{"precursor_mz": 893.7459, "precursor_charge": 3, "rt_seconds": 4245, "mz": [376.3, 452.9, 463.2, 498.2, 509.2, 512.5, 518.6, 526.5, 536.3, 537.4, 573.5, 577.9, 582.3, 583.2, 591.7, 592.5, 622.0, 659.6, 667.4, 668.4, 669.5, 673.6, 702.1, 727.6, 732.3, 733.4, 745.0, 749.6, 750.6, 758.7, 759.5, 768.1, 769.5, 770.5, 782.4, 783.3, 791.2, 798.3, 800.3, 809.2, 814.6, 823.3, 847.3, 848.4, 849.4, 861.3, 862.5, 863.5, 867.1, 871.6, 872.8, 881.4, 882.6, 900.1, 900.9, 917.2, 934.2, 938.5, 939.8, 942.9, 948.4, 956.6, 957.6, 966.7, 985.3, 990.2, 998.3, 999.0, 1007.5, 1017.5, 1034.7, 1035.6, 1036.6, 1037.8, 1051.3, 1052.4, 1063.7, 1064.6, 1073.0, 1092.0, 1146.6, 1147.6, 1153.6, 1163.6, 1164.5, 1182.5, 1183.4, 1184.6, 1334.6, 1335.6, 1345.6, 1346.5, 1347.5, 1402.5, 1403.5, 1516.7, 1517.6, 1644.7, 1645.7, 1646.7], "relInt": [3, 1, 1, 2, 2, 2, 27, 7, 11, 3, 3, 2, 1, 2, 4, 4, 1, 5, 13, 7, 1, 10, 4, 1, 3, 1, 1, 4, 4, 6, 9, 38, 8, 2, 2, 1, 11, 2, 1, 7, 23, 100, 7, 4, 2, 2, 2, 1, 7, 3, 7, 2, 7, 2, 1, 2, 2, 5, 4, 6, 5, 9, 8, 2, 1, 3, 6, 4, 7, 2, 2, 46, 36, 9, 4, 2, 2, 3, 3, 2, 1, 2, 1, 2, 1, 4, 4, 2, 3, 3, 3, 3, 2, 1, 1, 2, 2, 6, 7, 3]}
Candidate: (tmt)-MHSM(ox)N(deam)GFMYGNQPGLTMC(cam)K(tmt) [medium, 65%]; or (tmt)-M(ox)HSMN(deam)GFMYGNQPGLTMC(cam)K(tmt) [very low, 20%]; or (tmt)-MH(ox)SMN(deam)GFMYGNQPGLTMC(cam)K(tmt) [very low, 10%]
Protein's organism: Homo sapiens
Fragment annotation, assuming the first: 376.3 y_1 | 518.6 y_7²⁺ | 536.3 y_2 | 537.4 y_2+i | 667.4 y_3 | 668.4 y_3+i | 673.6 b_9²⁺ | 732.3 b_4 | 733.4 b_4+i | 758.7 b_11²⁺ | 814.6 y_12²⁺ or b_12-NH3²⁺ | 823.3 b_12²⁺ | 847.3 b_5 | 848.4 b_5+i | 871.6 b_13²⁺ | 881.4 y_5 | 938.5 y_6 | 956.6 b_15²⁺ | 1035.6 y_7 | 1036.6 y_7+i | 1182.5 b_8 | 1334.6 y_10 | 1335.6 y_10+i | 1345.6 b_9 | 1516.7 b_11 | 1644.7 b_12 | 1645.7 b_12+i

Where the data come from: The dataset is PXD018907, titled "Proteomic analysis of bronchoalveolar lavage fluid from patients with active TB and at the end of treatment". Biological source: Homo sapiens. Exploratory study of the host proteome in bronchoalveolar lavage fluid supernatant from tuberculosis patients, comparing active pretreatment TB cases with clinically cured patients at the end of standard 6-month therapy (one of whom later relapsed). All ten patient samples were multiplexed in a single TMT 10-plex set and fractionated into 10 fractions before LC-MS. Peptides were produced with trypsin as the protease. Fragmentation: CID; instrument: Orbitrap Fusion Lumos. MS2 resolution: low (0.5 m/z tolerance).